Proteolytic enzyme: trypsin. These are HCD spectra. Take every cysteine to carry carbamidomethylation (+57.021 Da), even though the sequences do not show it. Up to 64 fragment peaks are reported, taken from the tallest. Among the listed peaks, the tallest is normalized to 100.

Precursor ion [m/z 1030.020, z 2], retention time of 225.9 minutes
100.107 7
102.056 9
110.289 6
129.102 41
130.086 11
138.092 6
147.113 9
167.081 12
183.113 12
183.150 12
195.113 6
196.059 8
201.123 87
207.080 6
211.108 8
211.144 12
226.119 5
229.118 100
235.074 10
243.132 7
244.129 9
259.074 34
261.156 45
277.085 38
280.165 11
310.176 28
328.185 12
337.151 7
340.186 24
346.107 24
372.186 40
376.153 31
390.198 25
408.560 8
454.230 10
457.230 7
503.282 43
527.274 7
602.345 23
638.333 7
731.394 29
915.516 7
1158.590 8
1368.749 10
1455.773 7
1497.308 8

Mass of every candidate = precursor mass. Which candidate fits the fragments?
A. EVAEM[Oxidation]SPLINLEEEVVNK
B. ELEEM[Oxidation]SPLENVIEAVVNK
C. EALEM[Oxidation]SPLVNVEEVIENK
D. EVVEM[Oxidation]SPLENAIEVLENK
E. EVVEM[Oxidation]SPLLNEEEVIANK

The answer is EVVEM[Oxidation]SPLENAIEVLENK, option D.

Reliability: 99%
Matched peaks: a1 = 102.056; y1-H2O = 129.102; y1-NH3 = 130.086; y1 = 147.113; int PL-CO = 183.150; a2 = 201.123; int M[Oxidation]S-CO = 207.080; b2-H2O = 211.108; int PL = 211.144; b2 = 229.118; int M[Oxidation]S = 235.074; int LE = 243.132; y2-NH3 = 244.129; int EM[Oxidation]-H2O = 259.074; y2 = 261.156; int EM[Oxidation] = 277.085; b3-H2O = 310.176; b3 = 328.185; int PLE = 340.186; y3-H2O = 372.186; int VEM[Oxidation] = 376.153; y3 = 390.198; int PLEN = 454.230; b4 = 457.230; y4 = 503.282; y5 = 602.345; y6 = 731.394; y8 = 915.516; y10 = 1158.590; y12 = 1368.749; y13 = 1455.773